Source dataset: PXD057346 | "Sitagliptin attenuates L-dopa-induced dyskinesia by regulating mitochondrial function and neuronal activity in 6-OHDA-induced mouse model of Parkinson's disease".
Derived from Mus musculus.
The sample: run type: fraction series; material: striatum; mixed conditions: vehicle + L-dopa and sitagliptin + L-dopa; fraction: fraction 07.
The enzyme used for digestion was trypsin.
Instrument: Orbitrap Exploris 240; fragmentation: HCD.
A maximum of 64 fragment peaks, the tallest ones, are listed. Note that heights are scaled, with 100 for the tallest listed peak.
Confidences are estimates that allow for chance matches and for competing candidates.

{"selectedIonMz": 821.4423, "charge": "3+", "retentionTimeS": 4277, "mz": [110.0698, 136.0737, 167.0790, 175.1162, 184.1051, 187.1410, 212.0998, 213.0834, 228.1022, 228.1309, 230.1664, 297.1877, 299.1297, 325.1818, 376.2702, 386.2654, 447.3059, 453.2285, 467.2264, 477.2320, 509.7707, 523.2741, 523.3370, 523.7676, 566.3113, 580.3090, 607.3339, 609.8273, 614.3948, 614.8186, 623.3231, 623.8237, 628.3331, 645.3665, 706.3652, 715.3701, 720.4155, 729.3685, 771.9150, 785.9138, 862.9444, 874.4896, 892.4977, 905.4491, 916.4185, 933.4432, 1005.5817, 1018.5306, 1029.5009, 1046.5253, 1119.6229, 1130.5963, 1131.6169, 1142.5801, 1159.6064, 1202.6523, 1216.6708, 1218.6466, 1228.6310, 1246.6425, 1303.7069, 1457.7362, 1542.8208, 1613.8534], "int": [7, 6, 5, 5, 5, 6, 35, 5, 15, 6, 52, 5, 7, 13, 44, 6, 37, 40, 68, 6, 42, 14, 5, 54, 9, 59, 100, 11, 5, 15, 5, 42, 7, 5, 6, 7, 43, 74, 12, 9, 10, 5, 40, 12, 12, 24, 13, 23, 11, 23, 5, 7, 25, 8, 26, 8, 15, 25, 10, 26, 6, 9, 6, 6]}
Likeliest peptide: [TMT6plex]-RC[Carbamidomethyl]VC[Carbamidomethyl]QILSPNLATLC[Carbamidomethyl]AK[TMT6plex] - confident
Elemental formula: C99[13C]8H186N28[15N]2O29S3 | Theoretical neutral mass: 2461.3373 Da | Precursor mass error: -13.1 ppm | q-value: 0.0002 | From protein: Leucine-rich repeat and fibronectin type-III domain-containing protein 5 (Lrfn5, Q8BXA0)
Fragment annotation:
- int PN-CO, 184.1051
- int PN, 212.0998
- int NL, 228.1309
- whole tag, 230.1664
- int SPN, 299.1297
- int PNL, 325.1818
- y1, 376.2702
- b1, 386.2654
- y2, 447.3059
- b5(2+), 467.2264
- b6(2+), 523.7676
- b7(2+), 580.3090
- y3, 607.3339
- b8-H2O(2+), 614.8186
- b8(2+), 623.8237
- b3-NH3, 628.3331
- b3, 645.3665
- y4, 720.4155
- b10(2+), 729.3685
- b11(2+), 785.9138
- b13-H2O(2+), 862.9444
- y6-H2O, 874.4896
- y6, 892.4977
- a5, 905.4491
- b5-NH3, 916.4185
- b5, 933.4432
- y7, 1005.5817
- a6, 1018.5306
- b6-NH3, 1029.5009
- b6, 1046.5253
- y8, 1119.6229
- a7, 1131.6169
- b7-NH3, 1142.5801
- b7, 1159.6064
- y9, 1216.6708
- a8, 1218.6466
- b8-H2O, 1228.6310
- b8, 1246.6425
- y10, 1303.7069
- b10, 1457.7362